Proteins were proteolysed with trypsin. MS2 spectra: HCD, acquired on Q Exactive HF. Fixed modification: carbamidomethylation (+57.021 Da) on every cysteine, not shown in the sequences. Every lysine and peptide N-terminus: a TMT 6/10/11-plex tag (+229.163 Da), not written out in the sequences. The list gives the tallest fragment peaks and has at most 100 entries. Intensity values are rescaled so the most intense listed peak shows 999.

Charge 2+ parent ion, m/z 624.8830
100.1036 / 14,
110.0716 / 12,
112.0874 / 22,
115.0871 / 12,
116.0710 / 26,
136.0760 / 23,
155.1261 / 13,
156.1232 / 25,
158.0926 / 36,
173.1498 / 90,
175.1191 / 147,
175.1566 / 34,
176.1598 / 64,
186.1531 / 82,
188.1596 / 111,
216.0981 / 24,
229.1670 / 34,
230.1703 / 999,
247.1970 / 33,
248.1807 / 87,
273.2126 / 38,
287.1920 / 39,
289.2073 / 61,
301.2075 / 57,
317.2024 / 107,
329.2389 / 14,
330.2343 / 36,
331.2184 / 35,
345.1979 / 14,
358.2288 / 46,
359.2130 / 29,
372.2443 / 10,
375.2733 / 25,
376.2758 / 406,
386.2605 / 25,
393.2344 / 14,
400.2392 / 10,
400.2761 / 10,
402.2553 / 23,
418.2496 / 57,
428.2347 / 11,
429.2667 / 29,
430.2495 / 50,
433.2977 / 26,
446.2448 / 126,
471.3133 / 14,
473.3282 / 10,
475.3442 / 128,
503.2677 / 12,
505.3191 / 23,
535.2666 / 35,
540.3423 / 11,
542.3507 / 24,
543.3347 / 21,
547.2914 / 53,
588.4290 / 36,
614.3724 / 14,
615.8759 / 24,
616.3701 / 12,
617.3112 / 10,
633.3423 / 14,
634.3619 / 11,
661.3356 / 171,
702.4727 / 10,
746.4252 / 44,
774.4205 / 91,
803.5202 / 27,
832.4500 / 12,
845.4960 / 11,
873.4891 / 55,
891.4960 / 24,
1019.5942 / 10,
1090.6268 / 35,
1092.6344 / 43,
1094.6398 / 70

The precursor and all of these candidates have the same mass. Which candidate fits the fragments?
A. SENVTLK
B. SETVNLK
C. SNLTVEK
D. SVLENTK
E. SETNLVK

Option: E; peptide: SETNLVK. For the b and y ions, the match counts are 6 for A, 8 for B, 4 for C, 3 for D and 11 for E.

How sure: 0.99
Marked peaks:
- tag ion, 230.1703
- a1, 289.2073
- b1, 317.2024
- y1, 376.2758
- a2, 418.2496
- b2-18, 428.2347
- b2, 446.2448
- y2, 475.3442
- b3, 547.2914
- y3, 588.4290
- precursor-18^2, 615.8759
- precursor-17^2, 616.3701
- a4, 633.3423
- b4, 661.3356
- y4, 702.4727
- a5, 746.4252
- b5, 774.4205
- y5, 803.5202
- a6, 845.4960
- b6, 873.4891